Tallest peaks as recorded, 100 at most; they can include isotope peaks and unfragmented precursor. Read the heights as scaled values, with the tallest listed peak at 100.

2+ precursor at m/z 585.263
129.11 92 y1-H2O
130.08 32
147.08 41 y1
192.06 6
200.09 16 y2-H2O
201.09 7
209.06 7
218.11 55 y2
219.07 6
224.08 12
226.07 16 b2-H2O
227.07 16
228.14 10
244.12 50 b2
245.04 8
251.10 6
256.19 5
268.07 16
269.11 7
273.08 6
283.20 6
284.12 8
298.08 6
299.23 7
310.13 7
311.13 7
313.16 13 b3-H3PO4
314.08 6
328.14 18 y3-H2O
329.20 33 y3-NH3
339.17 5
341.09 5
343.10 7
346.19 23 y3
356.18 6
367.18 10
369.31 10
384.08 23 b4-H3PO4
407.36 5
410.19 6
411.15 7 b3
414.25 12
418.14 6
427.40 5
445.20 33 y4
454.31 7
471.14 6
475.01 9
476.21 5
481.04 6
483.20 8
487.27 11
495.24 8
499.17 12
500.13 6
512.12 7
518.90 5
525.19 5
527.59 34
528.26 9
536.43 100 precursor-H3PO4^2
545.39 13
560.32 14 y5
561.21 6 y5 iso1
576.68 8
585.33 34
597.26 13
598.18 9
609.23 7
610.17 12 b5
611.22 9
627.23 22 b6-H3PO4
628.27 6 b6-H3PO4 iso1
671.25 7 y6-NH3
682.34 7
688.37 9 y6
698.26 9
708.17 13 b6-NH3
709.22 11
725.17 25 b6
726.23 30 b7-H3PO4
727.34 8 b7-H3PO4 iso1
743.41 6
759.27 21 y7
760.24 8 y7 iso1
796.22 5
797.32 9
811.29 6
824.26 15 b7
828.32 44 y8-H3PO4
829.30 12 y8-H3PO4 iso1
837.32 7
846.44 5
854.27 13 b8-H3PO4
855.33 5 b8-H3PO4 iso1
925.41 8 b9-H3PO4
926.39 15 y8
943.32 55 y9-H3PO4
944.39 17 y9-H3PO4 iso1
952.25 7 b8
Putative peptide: KDS[+79.9663]AQDVQAK
P(correct): 99%
Molecular formula: C44H77N14O21P
Cleavages seen: 8 of 9
From protein: Protein flightless-1 homolog (Flii, Q9JJ28)
Residues: 434-443
Protein's organism: Mus musculus
Observed mass: 1168.511 Da
Order taken from the database: K1-D2

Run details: The material is from Mus musculus. Sample conditions: material: endothelial cells; extract: phosphopeptide enrichment, Fe-NTA. Instrument | Orbitrap Fusion Lumos. Fragment masses are of low resolution, good to about 0.5 m/z.